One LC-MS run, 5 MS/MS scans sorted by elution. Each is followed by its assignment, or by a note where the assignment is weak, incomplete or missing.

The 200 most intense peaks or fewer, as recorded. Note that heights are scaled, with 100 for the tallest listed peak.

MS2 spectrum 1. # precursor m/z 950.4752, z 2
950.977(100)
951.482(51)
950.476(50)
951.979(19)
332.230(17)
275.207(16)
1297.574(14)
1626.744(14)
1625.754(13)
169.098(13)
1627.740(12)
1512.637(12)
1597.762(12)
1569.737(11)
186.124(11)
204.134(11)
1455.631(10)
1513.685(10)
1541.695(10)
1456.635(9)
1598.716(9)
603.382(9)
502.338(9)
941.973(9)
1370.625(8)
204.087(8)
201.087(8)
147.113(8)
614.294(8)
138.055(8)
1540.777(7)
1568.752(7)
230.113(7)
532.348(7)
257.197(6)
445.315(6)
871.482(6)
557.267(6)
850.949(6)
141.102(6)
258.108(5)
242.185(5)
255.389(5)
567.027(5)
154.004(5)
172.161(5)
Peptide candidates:
* [Carbamidomethyl]-AEAERPEEQAEASGLKK, probability 50%
* AEAERPEE[Carbamidomethyl]QAEASGLKK, probability 5%
* AEAERPE[Carbamidomethyl]EQAEASGLKK, probability 5%
* AEAERPEEQAE[Carbamidomethyl]ASGLKK, probability 5%
Same sequence; the site is what is uncertain.
Neutral mass: 1898.936 Da
Fragment ions under the best match: 147.11 = y1, 275.21 = y2, 445.32 = y4, 532.35 = y5, 603.38 = y6, 258.11 = b2, 614.29 = b5, 1297.57 = b11, 1455.63 = b13, 1512.64 = b14, 1625.75 = b15, 257.20 = y2-H2O, 230.11 = a2, 941.97 = precursor-NH3 2+, 950.48 = precursor 2+, 950.98 = precursor 2+ iso1, 951.48 = precursor 2+ iso2, 951.98 = precursor 2+ iso3, 1456.64 = b13 iso1, 1626.74 = b15 iso1, 1627.74 = b15 iso2

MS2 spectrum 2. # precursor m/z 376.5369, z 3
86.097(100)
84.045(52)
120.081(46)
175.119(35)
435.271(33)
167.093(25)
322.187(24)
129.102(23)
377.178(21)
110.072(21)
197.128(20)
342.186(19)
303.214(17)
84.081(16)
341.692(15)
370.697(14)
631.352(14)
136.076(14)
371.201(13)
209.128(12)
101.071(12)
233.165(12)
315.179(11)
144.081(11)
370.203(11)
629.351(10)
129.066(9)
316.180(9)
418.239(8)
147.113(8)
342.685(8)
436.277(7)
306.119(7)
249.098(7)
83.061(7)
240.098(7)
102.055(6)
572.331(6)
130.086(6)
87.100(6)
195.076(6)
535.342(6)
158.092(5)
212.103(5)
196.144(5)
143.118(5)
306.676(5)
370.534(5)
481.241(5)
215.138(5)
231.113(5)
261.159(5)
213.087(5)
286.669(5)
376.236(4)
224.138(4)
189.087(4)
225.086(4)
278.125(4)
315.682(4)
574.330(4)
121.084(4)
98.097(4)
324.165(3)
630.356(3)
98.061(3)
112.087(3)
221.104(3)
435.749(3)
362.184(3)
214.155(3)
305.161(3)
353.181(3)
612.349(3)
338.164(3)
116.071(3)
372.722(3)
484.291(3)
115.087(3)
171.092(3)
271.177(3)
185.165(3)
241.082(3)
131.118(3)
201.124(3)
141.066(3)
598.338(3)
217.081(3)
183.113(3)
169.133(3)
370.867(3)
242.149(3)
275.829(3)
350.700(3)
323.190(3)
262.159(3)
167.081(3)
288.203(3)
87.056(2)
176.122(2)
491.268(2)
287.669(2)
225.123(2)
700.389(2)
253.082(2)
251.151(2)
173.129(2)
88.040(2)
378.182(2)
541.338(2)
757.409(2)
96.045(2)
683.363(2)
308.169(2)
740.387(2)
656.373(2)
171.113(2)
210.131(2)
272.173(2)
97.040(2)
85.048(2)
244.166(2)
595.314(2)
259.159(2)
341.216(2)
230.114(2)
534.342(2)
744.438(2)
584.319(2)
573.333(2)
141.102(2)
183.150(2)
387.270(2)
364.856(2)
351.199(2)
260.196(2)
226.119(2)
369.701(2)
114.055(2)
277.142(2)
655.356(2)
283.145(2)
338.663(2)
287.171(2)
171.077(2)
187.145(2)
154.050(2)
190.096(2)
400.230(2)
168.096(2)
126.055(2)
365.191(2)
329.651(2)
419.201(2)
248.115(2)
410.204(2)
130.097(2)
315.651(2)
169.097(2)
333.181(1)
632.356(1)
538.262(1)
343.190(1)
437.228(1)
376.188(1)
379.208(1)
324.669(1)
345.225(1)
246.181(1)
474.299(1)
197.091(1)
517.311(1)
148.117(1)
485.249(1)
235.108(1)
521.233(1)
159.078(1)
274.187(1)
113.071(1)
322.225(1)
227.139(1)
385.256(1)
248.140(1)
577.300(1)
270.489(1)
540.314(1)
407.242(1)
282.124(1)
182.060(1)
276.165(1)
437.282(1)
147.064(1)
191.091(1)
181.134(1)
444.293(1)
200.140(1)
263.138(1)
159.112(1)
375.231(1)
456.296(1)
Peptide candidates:
* QEIQH[Carbamidomethyl]LFR, probability 75%
Neutral mass: 1126.589 Da
Fragment ions: 175.12 = y1, 322.19 = y2, 435.27 = y3, 629.35 = y4, 315.18 = y4 2+, 757.41 = y5, 379.21 = y5 2+, 435.75 = y6 2+, 158.09 = y1-NH3, 305.16 = y2-NH3, 740.39 = y5-NH3, 370.70 = y5-NH3 2+, 491.27 = y7-H2O 2+, 240.10 = b2-H2O, 241.08 = b2-NH3, 353.18 = b3-H2O, 481.24 = b4-H2O, 338.16 = b5-H2O 2+, 101.07 = a1, 230.11 = a2, 214.16 = internal-IQ-CO, 233.17 = internal-LF-CO, 242.15 = internal-IQ, 261.16 = internal-LF, 308.17 = internal-H[Carbamidomethyl]L, 84.05 = Imm-E-H2O, 86.10 = Imm-L/I, 102.06 = Imm-E, 110.07 = Imm-H, 112.09 = Imm-R-NH3, 120.08 = Imm-F, 85.05 = Imm-E-H2O iso1, 87.10 = Imm-L/I iso1, 121.08 = Imm-F iso1, 176.12 = y1 iso1, 315.68 = y4 2+ iso1, 323.19 = y2 iso1, 338.66 = b5-H2O 2+ iso1, 371.20 = y5-NH3 2+ iso1, 436.28 = y3 iso1, 437.28 = y3 iso2, 630.36 = y4 iso1

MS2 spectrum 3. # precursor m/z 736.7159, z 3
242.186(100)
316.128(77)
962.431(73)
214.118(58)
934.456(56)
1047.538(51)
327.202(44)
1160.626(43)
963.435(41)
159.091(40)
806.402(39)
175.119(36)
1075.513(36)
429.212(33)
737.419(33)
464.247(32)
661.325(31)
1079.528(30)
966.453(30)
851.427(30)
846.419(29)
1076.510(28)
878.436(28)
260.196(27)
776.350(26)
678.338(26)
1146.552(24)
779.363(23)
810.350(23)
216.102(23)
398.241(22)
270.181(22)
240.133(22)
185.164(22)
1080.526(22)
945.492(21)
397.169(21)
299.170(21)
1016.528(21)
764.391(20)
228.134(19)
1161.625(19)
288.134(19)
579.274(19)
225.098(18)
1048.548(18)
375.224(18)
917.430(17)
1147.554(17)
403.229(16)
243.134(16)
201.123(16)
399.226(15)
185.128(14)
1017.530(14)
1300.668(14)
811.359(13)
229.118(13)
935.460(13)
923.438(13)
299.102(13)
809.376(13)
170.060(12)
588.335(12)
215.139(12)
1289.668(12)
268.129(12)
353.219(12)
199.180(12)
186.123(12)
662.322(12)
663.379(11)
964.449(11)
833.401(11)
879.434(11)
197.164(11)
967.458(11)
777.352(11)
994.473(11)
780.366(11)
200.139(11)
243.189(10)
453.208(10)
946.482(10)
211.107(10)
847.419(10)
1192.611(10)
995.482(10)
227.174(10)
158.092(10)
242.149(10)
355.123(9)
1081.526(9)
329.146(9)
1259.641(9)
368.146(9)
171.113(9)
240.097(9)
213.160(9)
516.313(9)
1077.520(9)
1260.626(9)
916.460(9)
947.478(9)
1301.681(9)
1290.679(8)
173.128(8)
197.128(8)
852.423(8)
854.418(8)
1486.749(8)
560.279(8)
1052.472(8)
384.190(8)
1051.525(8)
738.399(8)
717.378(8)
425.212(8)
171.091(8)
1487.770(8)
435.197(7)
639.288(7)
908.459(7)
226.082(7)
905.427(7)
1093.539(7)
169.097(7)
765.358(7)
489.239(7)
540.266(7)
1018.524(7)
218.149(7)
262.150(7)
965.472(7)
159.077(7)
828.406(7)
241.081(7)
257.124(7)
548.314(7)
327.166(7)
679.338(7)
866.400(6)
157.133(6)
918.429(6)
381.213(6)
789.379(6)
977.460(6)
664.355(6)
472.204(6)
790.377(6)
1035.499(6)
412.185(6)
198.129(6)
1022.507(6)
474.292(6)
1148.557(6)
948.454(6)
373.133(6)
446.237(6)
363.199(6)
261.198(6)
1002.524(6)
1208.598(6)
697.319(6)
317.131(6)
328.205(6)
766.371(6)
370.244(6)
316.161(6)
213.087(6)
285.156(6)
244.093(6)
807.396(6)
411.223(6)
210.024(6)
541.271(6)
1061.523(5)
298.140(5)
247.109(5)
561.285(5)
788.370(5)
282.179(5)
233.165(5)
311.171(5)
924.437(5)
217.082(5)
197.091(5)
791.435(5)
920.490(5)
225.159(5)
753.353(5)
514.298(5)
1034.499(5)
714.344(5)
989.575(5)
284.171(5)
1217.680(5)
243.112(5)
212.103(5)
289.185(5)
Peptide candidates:
* [Carbamidomethyl]-VIEVSHWGNIAVEENVDLK, probability 65%
* VIE[Carbamidomethyl]VSHWGNIAVEENVDLK, probability 5%
Same sequence; the site is what is uncertain.
Neutral mass: 2207.126 Da
Fragment ions under the best match: 260.20 = y2, 375.22 = y3, 474.29 = y4, 588.34 = y5, 717.38 = y6, 846.42 = y7, 945.49 = y8, 1016.53 = y9, 1300.67 = y12, 1486.75 = y13, 270.18 = b2, 399.23 = b3, 908.46 = b7, 965.47 = b8, 1079.53 = b9, 540.27 = b9 2+, 1192.61 = b10, 828.41 = y7-H2O, 464.25 = y8-H2O 2+, 381.21 = b3-H2O, 1061.52 = b9-H2O, 966.45 = b17-NH3 2+, 1022.51 = b18-H2O 2+, 242.19 = a2, 285.16 = internal-GNI, 299.17 = internal-NIA, 329.15 = internal-NVD, 355.12 = internal-EEN-H2O, 373.13 = internal-EEN, 398.24 = internal-NIAV, 453.21 = internal-EVSH, 472.20 = internal-VEEN, 159.09 = Imm-W, 243.19 = a2 iso1, 261.20 = y2 iso1, 847.42 = y7 iso1, 1017.53 = y9 iso1, 1080.53 = b9 iso1, 1081.53 = b9 iso2, 1301.68 = y12 iso1

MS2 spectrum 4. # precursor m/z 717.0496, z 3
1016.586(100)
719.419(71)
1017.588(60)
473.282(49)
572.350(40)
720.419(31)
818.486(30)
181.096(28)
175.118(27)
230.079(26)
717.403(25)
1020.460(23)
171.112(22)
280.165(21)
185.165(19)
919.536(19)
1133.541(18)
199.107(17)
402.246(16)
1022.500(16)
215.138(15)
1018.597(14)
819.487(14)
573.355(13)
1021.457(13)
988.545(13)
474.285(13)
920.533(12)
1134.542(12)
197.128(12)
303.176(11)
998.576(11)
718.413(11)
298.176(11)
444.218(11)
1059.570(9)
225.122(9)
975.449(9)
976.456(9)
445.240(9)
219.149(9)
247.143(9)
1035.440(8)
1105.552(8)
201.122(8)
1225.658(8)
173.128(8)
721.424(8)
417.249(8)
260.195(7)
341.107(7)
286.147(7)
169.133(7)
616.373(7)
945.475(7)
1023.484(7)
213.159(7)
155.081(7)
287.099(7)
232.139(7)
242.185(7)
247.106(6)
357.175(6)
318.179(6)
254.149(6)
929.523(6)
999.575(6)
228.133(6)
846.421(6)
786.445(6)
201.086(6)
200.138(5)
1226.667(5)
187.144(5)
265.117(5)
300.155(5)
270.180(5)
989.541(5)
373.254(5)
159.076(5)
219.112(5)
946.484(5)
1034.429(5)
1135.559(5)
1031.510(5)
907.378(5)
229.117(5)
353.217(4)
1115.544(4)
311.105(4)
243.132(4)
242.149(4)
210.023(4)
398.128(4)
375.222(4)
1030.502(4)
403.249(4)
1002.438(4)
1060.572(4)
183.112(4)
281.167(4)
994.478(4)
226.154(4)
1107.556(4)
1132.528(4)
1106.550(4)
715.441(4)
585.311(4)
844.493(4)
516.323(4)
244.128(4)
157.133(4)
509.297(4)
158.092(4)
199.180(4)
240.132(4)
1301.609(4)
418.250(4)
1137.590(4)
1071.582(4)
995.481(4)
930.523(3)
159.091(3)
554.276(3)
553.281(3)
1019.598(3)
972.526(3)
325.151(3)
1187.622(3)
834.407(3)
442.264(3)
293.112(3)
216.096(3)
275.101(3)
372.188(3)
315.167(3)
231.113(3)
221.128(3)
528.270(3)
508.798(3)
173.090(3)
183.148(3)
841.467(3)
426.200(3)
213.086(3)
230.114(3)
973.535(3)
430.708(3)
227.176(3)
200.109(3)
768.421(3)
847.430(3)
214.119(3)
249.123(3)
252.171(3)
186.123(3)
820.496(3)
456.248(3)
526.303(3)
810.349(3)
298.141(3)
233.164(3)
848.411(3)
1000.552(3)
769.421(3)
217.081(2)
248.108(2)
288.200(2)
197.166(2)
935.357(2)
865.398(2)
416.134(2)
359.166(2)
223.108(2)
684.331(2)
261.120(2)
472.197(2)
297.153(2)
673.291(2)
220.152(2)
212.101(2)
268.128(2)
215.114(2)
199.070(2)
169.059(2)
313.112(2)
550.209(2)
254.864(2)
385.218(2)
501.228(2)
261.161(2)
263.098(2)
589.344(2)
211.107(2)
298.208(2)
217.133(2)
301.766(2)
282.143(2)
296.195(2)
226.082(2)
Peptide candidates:
* [Carbamidomethyl]-IKAEYEGDGIPTVFVAVAGR, probability 30%
* IKAEYEGD[Carbamidomethyl]GIPTVFVAVAGR, probability 20%
* IKAEYE[Carbamidomethyl]GDGIPTVFVAVAGR, probability 10%
* IKAE[Carbamidomethyl]YEGDGIPTVFVAVAGR, probability 10%
Same sequence; the site is what is uncertain.
Neutral mass: 2148.127 Da
Fragment ions under the best match: 175.12 = y1, 232.14 = y2, 303.18 = y3, 402.25 = y4, 473.28 = y5, 572.35 = y6, 719.42 = y7, 818.49 = y8, 919.54 = y9, 1016.59 = y10, 508.80 = y10 2+, 171.11 = b1, 848.41 = b7, 1020.46 = b9, 1133.54 = b10, 158.09 = y1-NH3, 215.11 = y2-NH3, 286.15 = y3-NH3, 385.22 = y4-NH3, 998.58 = y10-H2O, 353.22 = b3-NH3, 1105.55 = a10, 173.09 = internal-AE-CO, 173.13 = internal-TV-CO, 181.10 = internal-PT-H2O, 183.11 = internal-TV-H2O, 199.11 = internal-PT, 200.14 = internal-KA, 201.09 = internal-AE, 201.12 = internal-TV, 219.15 = internal-VF-CO, 228.13 = internal-VAG, 230.08 = internal-GDG, 242.15 = internal-AVA, 247.14 = internal-VF, 265.12 = internal-EY-CO, 270.18 = internal-VAV, 275.10 = internal-EY-H2O, 280.17 = internal-PTV-H2O, 293.11 = internal-EY, 298.18 = internal-PTV, 318.18 = internal-FVA, 417.25 = internal-VFVA, 445.24 = internal-PTVF, 200.11 = internal-PT iso1, 220.15 = internal-VF-CO iso1, 281.17 = internal-PTV-H2O iso1, 403.25 = y4 iso1, 418.25 = internal-VFVA iso1, 474.29 = y5 iso1, 509.30 = y10 2+ iso1, 573.36 = y6 iso1, 720.42 = y7 iso1, 721.42 = y7 iso2, 819.49 = y8 iso1, 820.50 = y8 iso2, 920.53 = y9 iso1, 999.58 = y10-H2O iso1, 1017.59 = y10 iso1, 1018.60 = y10 iso2, 1019.60 = y10 iso3, 1021.46 = b9 iso1, 1106.55 = a10 iso1, 1107.56 = a10 iso2, 1134.54 = b10 iso1

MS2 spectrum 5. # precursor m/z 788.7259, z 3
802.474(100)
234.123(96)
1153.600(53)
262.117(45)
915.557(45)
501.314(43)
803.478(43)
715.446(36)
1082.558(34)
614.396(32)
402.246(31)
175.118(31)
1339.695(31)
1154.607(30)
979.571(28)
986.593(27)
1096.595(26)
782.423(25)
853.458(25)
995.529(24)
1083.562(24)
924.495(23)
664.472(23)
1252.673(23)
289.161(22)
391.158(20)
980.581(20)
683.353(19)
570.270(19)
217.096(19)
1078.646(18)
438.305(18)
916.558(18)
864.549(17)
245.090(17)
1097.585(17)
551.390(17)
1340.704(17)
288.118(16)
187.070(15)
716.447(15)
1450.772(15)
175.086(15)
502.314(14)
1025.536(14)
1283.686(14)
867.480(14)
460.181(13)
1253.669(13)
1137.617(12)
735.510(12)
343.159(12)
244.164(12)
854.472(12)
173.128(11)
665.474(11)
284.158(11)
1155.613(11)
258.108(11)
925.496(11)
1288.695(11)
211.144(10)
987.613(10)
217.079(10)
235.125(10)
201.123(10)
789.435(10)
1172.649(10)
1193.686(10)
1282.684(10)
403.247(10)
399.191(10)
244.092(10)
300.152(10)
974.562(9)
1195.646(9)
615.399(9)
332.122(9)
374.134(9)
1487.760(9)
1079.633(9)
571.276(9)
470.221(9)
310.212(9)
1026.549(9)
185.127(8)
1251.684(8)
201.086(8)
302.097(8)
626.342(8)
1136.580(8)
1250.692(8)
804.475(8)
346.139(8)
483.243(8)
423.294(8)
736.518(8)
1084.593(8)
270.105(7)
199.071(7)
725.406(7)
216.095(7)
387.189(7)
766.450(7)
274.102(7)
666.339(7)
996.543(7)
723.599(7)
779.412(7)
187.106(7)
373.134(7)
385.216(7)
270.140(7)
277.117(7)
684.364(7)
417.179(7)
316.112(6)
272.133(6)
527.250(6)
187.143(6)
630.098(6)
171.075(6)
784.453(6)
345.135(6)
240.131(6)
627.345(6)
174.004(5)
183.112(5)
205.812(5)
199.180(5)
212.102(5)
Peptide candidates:
* NFESLSEAFSVASAAAVLSH[Carbamidomethyl]NR, probability 90%
Calculated monoisotopic mass: 2363.1506 Da
Mass error: +2.2 ppm
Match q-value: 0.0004
Neutral mass: 2363.156 Da
Fragment ions: 175.12 = y1, 289.16 = y2, 483.24 = y3, 570.27 = y4, 683.35 = y5, 782.42 = y6, 853.46 = y7, 924.50 = y8, 995.53 = y9, 1082.56 = y10, 1153.60 = y11, 1252.67 = y12, 1339.70 = y13, 779.41 = y15 2+, 262.12 = b2, 391.16 = b3, 272.13 = y2-NH3, 1136.58 = y11-NH3, 245.09 = b2-NH3, 374.13 = b3-NH3, 460.18 = b4-H2O, 234.12 = a2, 270.11 = internal-SEA-H2O, 288.12 = internal-SEA, 235.13 = a2 iso1, 571.28 = y4 iso1, 925.50 = y8 iso1, 1083.56 = y10 iso1, 1154.61 = y11 iso1, 1155.61 = y11 iso2, 1253.67 = y12 iso1, 1340.70 = y13 iso1

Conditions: Sampled organism(s): Homo sapiens. Complexome profiling asks how mitochondrial respiratory chain complexes and supercomplexes depend on each other structurally. Blue-native PAGE of mitochondrial complexes, lanes cut into 60 slices; in-gel reduction, alkylation, trypsin digestion; nano-LC C18 30 min gradient on Q Exactive Plus, data-dependent acquisition, label-free. The sample: run type: fraction series; strain: 143B osteosarcoma-derived cybrid; genotype: lacking mitochondrial MT-CO2 (Cox2); extract: blue-native gel slice, in-gel tryptic digest; fraction: 30. The peptides come from proteins digested with trypsin. Note that fragmentation was by HCD.